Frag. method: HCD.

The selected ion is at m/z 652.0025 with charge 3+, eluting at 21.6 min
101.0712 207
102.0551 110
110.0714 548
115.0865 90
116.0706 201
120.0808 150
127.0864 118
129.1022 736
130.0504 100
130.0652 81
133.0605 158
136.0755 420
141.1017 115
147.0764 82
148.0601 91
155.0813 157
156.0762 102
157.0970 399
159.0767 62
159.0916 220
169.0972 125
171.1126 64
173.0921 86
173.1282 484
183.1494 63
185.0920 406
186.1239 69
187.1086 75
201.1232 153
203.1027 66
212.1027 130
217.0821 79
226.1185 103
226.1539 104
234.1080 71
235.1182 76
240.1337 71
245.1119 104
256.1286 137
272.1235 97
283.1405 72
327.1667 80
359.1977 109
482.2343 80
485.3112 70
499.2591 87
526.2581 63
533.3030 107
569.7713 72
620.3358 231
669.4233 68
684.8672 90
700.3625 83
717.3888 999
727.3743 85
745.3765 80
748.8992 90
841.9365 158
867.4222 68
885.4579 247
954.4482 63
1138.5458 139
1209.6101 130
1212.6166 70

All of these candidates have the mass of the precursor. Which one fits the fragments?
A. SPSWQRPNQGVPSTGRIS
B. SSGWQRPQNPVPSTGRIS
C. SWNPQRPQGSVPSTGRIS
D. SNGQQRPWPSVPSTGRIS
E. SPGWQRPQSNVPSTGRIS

Pick A, SPSWQRPNQGVPSTGRIS.

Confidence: 0.99
Fragment matches:
  101.0712 imm. Q
  157.0970 a2
  159.0916 imm. W
  185.0920 b2
  201.1232 y2-18
  272.1235 b3
  359.1977 y7^2
  499.2591 int. PSTGR
  533.3030 y5
  569.7713 b10^2
  620.3358 y6
  684.8672 y13^2
  700.3625 y7-17
  717.3888 y7
  748.8992 y14^2
  841.9365 y15^2
  885.4579 y16^2
  1138.5458 b10